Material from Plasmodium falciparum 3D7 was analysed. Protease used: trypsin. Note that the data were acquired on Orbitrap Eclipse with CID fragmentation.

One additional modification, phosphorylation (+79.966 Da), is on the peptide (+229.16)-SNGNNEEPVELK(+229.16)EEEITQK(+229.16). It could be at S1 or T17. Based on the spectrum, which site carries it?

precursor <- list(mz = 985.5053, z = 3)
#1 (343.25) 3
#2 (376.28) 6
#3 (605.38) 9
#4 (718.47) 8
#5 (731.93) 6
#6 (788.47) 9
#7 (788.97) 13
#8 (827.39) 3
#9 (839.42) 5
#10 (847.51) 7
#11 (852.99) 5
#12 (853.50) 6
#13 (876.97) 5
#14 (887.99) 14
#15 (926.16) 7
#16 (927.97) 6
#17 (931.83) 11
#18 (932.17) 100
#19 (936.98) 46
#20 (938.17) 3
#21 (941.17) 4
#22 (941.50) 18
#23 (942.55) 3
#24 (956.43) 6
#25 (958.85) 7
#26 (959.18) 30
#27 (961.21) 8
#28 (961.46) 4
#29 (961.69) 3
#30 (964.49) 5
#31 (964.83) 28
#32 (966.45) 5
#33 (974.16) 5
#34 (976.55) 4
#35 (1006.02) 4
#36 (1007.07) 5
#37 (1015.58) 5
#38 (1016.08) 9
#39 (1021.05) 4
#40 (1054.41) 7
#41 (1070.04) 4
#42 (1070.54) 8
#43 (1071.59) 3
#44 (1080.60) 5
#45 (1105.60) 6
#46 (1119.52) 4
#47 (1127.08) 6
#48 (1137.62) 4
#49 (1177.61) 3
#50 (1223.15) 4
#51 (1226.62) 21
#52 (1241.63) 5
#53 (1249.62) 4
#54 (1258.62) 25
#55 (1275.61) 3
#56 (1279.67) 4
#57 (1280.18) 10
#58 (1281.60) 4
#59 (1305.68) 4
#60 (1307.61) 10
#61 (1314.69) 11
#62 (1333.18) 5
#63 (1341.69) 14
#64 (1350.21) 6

With the modification at S1, the peptide reads (+229.16)-S(+79.97)NGNNEEPVELK(+229.16)EEEITQK(+229.16). ion(s): y3 at 605.38, y4 at 718.47 and y9²⁺ at 788.47 | fits: S1 | does not fit: T17.

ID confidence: firm
What each peak is: 376.28 (y1), 605.38 (y3), 718.47 (y4), 731.93 (y8²⁺), 788.47 (y9²⁺), 788.97 (y9²⁺+i), 827.39 (b6-H3PO4), 847.51 (y5), 852.99 (y10²⁺), 853.50 (y10²⁺+i), 942.55 (y12-NH3²⁺), 956.43 (b7-H3PO4), 976.55 (y6), 1007.07 (y13-NH3²⁺), 1015.58 (y13²⁺), 1016.08 (y13²⁺+i), 1054.41 (b7), 1070.04 (b15-H3PO4²⁺), 1070.54 (b15-H3PO4²⁺+i), 1071.59 (y14-NH3²⁺), 1105.60 (y7), 1279.67 (y18²⁺), 1280.18 (y18²⁺+i), 1281.60 (b10-H3PO4)